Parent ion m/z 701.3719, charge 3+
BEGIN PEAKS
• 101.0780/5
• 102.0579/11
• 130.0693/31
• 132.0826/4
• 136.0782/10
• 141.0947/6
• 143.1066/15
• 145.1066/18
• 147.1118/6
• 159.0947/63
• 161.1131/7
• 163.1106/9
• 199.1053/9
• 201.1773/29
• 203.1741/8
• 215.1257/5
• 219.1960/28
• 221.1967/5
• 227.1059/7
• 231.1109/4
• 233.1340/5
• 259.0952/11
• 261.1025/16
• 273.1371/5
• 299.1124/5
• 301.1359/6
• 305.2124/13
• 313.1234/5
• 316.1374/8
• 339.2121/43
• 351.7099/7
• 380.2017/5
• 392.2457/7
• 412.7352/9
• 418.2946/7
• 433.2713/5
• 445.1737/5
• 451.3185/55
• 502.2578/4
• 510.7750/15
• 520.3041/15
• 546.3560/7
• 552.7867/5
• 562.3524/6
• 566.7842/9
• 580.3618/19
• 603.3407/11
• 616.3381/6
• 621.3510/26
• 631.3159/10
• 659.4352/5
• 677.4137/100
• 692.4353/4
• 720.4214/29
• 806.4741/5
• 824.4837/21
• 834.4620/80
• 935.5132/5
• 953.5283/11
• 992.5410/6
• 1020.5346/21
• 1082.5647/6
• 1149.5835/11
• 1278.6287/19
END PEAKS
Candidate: [+304.2054]-SGATVNWEEFPEK[+304.2054] (confident)
Modifications: an iTRAQ 8-plex tag on the N-terminus and an iTRAQ 8-plex tag on K13
Calculated mass: 2101.0941 Da
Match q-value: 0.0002
Observed mass: 2101.094 Da
Order not shown by the fragments: G2-A3
Peak labels: 159.0947 [W immonium] | 259.0952 [int EE] | 305.2124 [cleaved tag] | 339.2121 [y3++] | 392.2457 [b1+] | 445.1737 [int WEE] | 451.3185 [y1+] | 520.3041 [b3+] | 562.3524 [y2-H2O+] | 580.3618 [y2+] | 603.3407 [b4-H2O+] | 621.3510 [b4+] | 677.4137 [y3+] | 720.4214 [b5+] | 806.4741 [y4-H2O+] | 824.4837 [y4+] | 834.4620 [b6+] | 935.5132 [y5-H2O+] | 953.5283 [y5+] | 1020.5346 [b7+] | 1082.5647 [y6+] | 1149.5835 [b8+] | 1278.6287 [b9+]

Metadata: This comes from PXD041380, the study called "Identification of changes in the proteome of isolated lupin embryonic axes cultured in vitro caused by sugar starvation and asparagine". Organisms in this study: Lupinus albus and Lupinus mutabilis. Axes ground in liquid nitrogen, Tris buffer extraction, TCA/acetone precipitation, FASP digestion, iTRAQ 8plex labelling, pooled, high-pH reversed-phase fractionation (25 fractions), LC-MS/MS on Q Exactive. The sample: material: embryonic axes; time: 96 h in vitro culture; medium: Heller medium. The protease here was trypsin. The spectra were recorded on Q Exactive.